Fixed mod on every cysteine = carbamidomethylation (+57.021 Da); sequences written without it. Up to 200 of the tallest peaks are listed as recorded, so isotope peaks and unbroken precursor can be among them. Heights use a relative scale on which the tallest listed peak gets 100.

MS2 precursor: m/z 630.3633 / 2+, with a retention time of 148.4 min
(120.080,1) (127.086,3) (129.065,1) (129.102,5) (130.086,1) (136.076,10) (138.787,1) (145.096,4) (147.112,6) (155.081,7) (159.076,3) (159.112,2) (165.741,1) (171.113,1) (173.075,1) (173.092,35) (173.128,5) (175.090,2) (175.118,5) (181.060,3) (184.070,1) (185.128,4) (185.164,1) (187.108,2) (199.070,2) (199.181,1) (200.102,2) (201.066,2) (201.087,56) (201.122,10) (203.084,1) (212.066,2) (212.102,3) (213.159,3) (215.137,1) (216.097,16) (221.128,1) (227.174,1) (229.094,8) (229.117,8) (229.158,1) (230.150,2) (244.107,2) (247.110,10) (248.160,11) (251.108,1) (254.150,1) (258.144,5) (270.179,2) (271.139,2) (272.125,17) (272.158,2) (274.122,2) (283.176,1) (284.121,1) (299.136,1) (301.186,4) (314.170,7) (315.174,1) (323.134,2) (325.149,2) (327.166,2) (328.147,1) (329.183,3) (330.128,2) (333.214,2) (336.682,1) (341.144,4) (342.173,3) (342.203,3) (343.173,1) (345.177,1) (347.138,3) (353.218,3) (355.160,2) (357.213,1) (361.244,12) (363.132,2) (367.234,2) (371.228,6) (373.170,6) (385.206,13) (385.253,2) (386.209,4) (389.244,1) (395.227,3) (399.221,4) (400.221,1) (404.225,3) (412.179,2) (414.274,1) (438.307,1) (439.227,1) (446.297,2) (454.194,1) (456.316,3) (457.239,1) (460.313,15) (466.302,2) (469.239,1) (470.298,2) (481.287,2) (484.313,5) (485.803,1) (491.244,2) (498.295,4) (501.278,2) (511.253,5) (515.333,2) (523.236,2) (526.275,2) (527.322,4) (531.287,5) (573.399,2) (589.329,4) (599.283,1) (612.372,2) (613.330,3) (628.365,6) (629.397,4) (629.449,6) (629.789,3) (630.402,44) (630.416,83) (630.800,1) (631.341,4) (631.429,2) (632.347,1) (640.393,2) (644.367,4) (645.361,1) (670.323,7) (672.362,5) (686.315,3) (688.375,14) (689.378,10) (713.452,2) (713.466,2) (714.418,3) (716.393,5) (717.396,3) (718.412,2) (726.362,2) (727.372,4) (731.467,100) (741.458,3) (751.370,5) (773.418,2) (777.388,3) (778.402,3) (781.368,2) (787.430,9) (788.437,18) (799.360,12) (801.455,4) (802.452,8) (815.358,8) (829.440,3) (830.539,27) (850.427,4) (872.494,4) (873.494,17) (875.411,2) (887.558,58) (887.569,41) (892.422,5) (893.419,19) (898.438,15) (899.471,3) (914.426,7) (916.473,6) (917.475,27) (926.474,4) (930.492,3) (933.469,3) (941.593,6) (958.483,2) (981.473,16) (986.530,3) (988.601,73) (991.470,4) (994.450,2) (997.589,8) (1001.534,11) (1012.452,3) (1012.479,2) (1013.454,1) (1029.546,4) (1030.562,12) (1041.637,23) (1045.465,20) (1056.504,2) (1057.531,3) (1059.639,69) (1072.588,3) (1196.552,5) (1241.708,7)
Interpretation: AEATGVTGIVLTK, probability 0.99
Molecular formula: C55H98N14O19
Precursor error: -1.0 ppm
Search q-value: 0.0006
Precursor neutral mass: 1258.712 Da
Termini: one end was not made by the enzyme
Assignments: 731.467 -> y7, 988.601 -> y10, 1059.639 -> y11, 887.558 -> y9, 201.087 -> b2, 173.092 -> a2, 830.539 -> y8, 1041.637 -> y11-H2O, 272.125 -> b3, 460.313 -> y4, 361.244 -> y3, 248.160 -> y2, 201.122 -> internal-VT, 147.112 -> y1, 371.228 -> internal-VTGI, 373.170 -> b4, 129.102 -> y1-H2O, 173.128 -> internal-VT-CO, 258.144 -> internal-TGV, 511.253 -> b6-H2O, 329.183 -> internal-ATGV, 159.076 -> internal-TG, 213.159 -> internal-IV, 899.471 -> b10, 713.452 -> y7-H2O, 270.179 -> internal-GIV, 355.160 -> b4-H2O, 412.179 -> b5-H2O, 573.399 -> y5, 230.150 -> y2-H2O, 272.158 -> internal-TGI, 485.803 -> y10-H2O^2, 130.086 -> y1-NH3, 185.164 -> internal-IV-CO, 345.177 -> a4, 215.137 -> internal-LT, 254.150 -> internal-TGI-H2O, 171.113 -> internal-GI

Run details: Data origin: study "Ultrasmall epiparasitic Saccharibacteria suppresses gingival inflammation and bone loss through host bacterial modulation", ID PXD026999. Derived from Schaalia odontolytica. Experimental condition: material: cell wall; medium: brain heart infusion (BHI) broth; time: 24 h growth; extract: mutanolysin-released cell wall proteins. The digesting enzyme was trypsin. Measured on Orbitrap Fusion.